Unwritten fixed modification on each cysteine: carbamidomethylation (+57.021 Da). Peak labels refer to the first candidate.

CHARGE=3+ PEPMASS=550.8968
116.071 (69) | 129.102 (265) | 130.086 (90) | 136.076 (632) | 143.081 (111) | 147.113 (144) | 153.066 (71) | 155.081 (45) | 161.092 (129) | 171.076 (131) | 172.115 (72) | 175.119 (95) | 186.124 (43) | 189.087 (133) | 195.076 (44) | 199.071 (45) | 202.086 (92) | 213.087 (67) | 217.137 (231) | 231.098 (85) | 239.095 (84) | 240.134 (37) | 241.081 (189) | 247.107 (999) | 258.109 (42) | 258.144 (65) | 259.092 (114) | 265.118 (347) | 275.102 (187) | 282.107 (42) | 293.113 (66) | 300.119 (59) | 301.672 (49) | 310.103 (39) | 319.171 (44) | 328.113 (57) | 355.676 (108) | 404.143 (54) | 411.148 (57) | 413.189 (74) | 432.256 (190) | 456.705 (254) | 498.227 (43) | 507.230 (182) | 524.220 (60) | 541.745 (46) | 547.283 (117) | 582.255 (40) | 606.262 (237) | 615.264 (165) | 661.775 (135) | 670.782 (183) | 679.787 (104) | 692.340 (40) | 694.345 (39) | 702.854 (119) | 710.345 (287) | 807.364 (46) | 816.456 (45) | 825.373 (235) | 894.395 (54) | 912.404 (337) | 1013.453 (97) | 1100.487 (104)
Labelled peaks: y1 +K at 147.113, y3 +RE at 432.256, y4 +D at 547.283, y5 +Y at 710.345, y5^2 at 355.676, y6 +D at 825.373, y6^2 at 413.189, y7 +S at 912.404, y7^2 at 456.705, y8 +T at 1013.453, y8^2 at 507.230, y9 +S at 1100.487, y10^2 +E at 615.264, y11^2 +E at 679.787, b2 +EY at 293.113, y1-18 at 129.102, y1-17 at 130.086, y2-18 at 258.144, y5-18 at 692.340, y6-18 at 807.364, y7-18 at 894.395, y8-18^2 at 498.227, y9-18^2 at 541.745, y10-18^2 at 606.262, y11-18^2 at 670.782, b2-18 at 275.102, b3-18 at 404.143, a2 at 265.118, int. ST-28 at 161.092, int. ST-18 at 171.076, int. ST at 189.087, int. EE-28 at 231.098, int. EE-18 at 241.081, int. EE at 259.092, imm Y at 136.076
Candidates, best first: {"EYEESTSDYDREK": 0.99}
Modified residues: none
Chemical formula: C68H99N17O31
Calculated mass: 1649.6693 Da
Explained intensity: 65%
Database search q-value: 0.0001
Precursor neutral mass: 1649.669 Da

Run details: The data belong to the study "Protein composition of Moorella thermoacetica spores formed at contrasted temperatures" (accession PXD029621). In terms of species, the sample is from Moorella thermoacetica ATCC 39073. Sample details: strain: ATCC 39073; material: spores; treatment: sporulation at 55 °C; medium: meat liver agar; extract: total spore protein extract. Proteins were digested with trypsin. Fragmentation by HCD; spectra measured on Exactive Plus.